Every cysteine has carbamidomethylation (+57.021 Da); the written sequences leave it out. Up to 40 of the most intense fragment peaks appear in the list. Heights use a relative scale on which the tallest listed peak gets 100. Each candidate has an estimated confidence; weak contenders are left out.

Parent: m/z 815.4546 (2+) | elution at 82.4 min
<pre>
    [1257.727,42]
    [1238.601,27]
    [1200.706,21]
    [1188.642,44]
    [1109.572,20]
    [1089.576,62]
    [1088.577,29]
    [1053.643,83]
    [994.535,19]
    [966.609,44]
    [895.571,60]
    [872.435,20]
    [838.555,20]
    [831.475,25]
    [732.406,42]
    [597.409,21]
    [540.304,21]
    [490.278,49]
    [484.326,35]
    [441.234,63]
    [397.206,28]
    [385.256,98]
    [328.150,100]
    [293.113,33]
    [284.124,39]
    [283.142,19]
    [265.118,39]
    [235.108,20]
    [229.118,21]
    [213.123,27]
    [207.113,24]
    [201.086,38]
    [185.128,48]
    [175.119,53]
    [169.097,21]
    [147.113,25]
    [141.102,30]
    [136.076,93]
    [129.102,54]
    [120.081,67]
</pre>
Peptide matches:
1. AEATGFSAGGALLVPLR (0.99)
Formula: C73H120N20O22
From protein: Carboxypeptidase regulatory-like domain-containing protein (MXAN_1927, Q1DB02)
Annotated peaks:
175.119: y_1 +R
385.256: y_3 +PL
484.326: y_4 +V
597.409: y_5 +L
838.555: y_8 +GAL
895.571: y_9 +G
966.609: y_10 +A
1053.643: y_11 +S
1200.706: y_12 +F
1257.727: y_13 +G
201.086: b_2 +AE
120.081: imm. F
Likely also present: EYVEDYVLEPFAR (2+, m/z 815.39): b_2 293.113, y_4 490.278, y_6 732.406, y_7 831.475, y_8 994.535, y_10 1238.601

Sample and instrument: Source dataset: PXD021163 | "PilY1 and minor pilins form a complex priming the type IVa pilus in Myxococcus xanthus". Sample from Myxococcus xanthus DK 1622. Recorded for this sample: strain: DK1622 derivative. Protease used: trypsin. The spectra were recorded on Q Exactive.